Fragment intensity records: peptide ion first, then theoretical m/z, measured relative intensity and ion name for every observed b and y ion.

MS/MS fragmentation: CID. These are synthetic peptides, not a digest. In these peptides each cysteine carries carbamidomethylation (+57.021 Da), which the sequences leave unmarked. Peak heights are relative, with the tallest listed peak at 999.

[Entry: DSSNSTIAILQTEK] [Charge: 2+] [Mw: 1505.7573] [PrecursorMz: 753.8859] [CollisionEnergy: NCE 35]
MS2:
(276.155, 20) (y(2))
(377.203, 190) (y(3))
(404.141, 30) (b(4))
(491.173, 70) (b(5))
(505.262, 390) (y(4))
(592.221, 70) (b(6))
(609.340, 30) (y(11)^2+)
(618.346, 909) (y(5))
(652.856, 110) (y(12)^2+)
(696.372, 110) (y(13)^2+)
(705.305, 260) (b(7))
(731.430, 490) (y(6))
(776.342, 220) (b(8))
(802.467, 999) (y(7))
(889.426, 360) (b(9))
(915.551, 350) (y(8))
(1002.510, 250) (b(10))
(1016.599, 210) (y(9))
(1103.631, 90) (y(10))
(1130.569, 130) (b(11))
(1217.674, 30) (y(11))
(1231.616, 30) (b(12))
(1304.706, 10) (y(12))
(1360.659, 50) (b(13))
$$$$

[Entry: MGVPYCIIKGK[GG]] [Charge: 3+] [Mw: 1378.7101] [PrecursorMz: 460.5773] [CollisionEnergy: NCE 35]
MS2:
(189.069, 70) (b(2))
(223.640, 10) (y(3)^2+)
(261.156, 120) (y(1))
(280.182, 120) (y(4)^2+)
(288.138, 190) (b(3))
(318.177, 20) (y(2))
(336.724, 120) (y(5)^2+)
(385.190, 60) (b(4))
(416.739, 170) (y(6)^2+)
(446.272, 470) (y(3))
(498.271, 20) (y(7)^2+)
(531.777, 30) (b(9)^2+)
(546.797, 999) (y(8)^2+)
(548.254, 210) (b(5))
(559.356, 659) (y(4))
(560.288, 230) (b(10)^2+)
(596.331, 70) (y(9)^2+)
(624.842, 470) (y(10)^2+)
(672.440, 360) (y(5))
(708.284, 300) (b(6))
(821.368, 210) (b(7))
(832.471, 20) (y(6))
(934.453, 10) (b(8))
$$$$

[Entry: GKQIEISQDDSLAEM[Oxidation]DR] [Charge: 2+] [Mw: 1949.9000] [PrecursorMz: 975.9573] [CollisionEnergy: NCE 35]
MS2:
(290.146, 10) (y(2))
(314.182, 30) (b(3))
(427.266, 80) (b(4))
(437.181, 70) (y(3))
(556.309, 130) (b(5))
(557.772, 30) (b(10)^2+)
(566.224, 150) (y(4))
(637.261, 240) (y(5))
(641.764, 40) (y(11)^2+)
(669.393, 350) (b(6))
(693.349, 10) (b(13)^2+)
(750.345, 100) (y(6))
(756.425, 100) (b(7))
(757.870, 50) (b(14)^2+)
(819.370, 30) (y(14)^2+)
(831.388, 10) (b(15)^2+)
(837.377, 519) (y(7))
(883.399, 60) (y(15)^2+)
(884.484, 140) (b(8))
(888.901, 70) (b(16)^2+)
(947.447, 20) (y(16)^2+)
(952.404, 370) (y(8))
(999.511, 220) (b(9))
(1067.431, 290) (y(9))
(1114.537, 420) (b(10))
(1195.490, 210) (y(10))
(1201.570, 70) (b(11))
(1282.522, 999) (y(11))
(1314.654, 190) (b(12))
(1385.691, 140) (b(13))
(1395.606, 420) (y(12))
(1514.733, 100) (b(14))
(1524.648, 280) (y(13))
(1637.732, 130) (y(14))
(1661.769, 20) (b(15))
(1776.796, 120) (b(16))
$$$$

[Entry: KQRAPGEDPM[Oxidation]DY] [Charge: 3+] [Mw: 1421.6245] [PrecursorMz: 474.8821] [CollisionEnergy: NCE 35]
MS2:
(182.081, 140) (y(1))
(297.108, 210) (y(2))
(441.725, 370) (b(8)^2+)
(490.251, 40) (b(9)^2+)
(541.196, 110) (y(4))
(563.769, 549) (b(10)^2+)
(621.283, 999) (b(11)^2+)
(647.772, 20) (y(11)^2+)
(882.443, 20) (b(8))
$$$$

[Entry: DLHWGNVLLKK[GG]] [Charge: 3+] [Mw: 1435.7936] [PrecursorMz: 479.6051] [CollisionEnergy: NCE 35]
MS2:
(229.118, 20) (b(2))
(251.671, 40) (y(3)^2+)
(261.156, 60) (y(1))
(308.213, 160) (y(4)^2+)
(357.747, 30) (y(5)^2+)
(362.164, 40) (b(6)^2+)
(366.177, 60) (b(3))
(389.251, 310) (y(2))
(411.698, 460) (b(7)^2+)
(414.769, 30) (y(6)^2+)
(443.279, 30) (y(7)^2+)
(468.240, 270) (b(8)^2+)
(502.335, 999) (y(3))
(524.782, 50) (b(9)^2+)
(536.319, 60) (y(8)^2+)
(552.257, 20) (b(4))
(588.830, 10) (b(10)^2+)
(604.849, 110) (y(9)^2+)
(609.278, 10) (b(5))
(615.419, 490) (y(4))
(661.391, 30) (y(10)^2+)
(714.487, 20) (y(5))
(723.321, 160) (b(6))
(822.389, 420) (b(7))
(935.473, 40) (b(8))
(1048.557, 10) (b(9))
$$$$

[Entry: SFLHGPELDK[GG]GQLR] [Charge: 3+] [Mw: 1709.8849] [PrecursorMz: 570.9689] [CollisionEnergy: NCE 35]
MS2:
(175.119, 50) (y(1))
(235.108, 130) (b(2))
(243.129, 30) (b(4)^2+)
(271.640, 10) (b(5)^2+)
(288.203, 120) (y(2))
(348.192, 30) (b(3))
(358.214, 460) (y(5)^2+)
(384.687, 30) (b(7)^2+)
(416.262, 330) (y(3))
(441.229, 50) (b(8)^2+)
(472.270, 320) (y(7)^2+)
(473.283, 999) (y(4))
(485.251, 190) (b(4))
(498.743, 80) (b(9)^2+)
(536.791, 40) (y(8)^2+)
(542.272, 170) (b(5))
(585.317, 100) (y(9)^2+)
(613.828, 370) (y(10)^2+)
(619.812, 360) (b(10)^2+)
(639.325, 40) (b(6))
(648.323, 60) (b(11)^2+)
(682.357, 709) (y(11)^2+)
(712.352, 90) (b(12)^2+)
(715.421, 160) (y(5))
(738.900, 579) (y(12)^2+)
(768.367, 350) (b(7))
(768.894, 190) (b(13)^2+)
(812.434, 40) (y(13)^2+)
(830.448, 140) (y(6))
(881.452, 210) (b(8))
(943.532, 30) (y(7))
(996.479, 200) (b(9))
(1226.649, 10) (y(10))
$$$$

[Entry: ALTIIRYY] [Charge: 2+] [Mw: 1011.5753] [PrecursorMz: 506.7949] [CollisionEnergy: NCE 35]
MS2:
(182.081, 150) (y(1))
(185.128, 350) (b(2))
(286.176, 330) (b(3))
(307.668, 20) (y(4)^2+)
(334.726, 20) (b(6)^2+)
(345.145, 529) (y(2))
(364.211, 50) (y(5)^2+)
(399.260, 330) (b(4))
(414.734, 519) (y(6)^2+)
(416.258, 120) (b(7)^2+)
(471.276, 100) (y(7)^2+)
(501.246, 360) (y(3))
(512.344, 40) (b(5))
(614.330, 969) (y(4))
(668.445, 500) (b(6))
(727.414, 390) (y(5))
(828.461, 999) (y(6))
(831.509, 360) (b(7))
$$$$

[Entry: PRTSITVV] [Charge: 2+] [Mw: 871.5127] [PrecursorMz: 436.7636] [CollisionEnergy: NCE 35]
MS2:
(217.155, 258) (y(2))
(254.161, 48) (b(2))
(278.166, 48) (b(5)^2+)
(318.202, 97) (y(3))
(328.690, 177) (b(6)^2+)
(355.209, 226) (b(3))
(378.224, 999) (b(7)^2+)
(442.241, 16) (b(4))
(555.325, 419) (b(5))
(656.373, 822) (b(6))
(755.441, 790) (b(7))
$$$$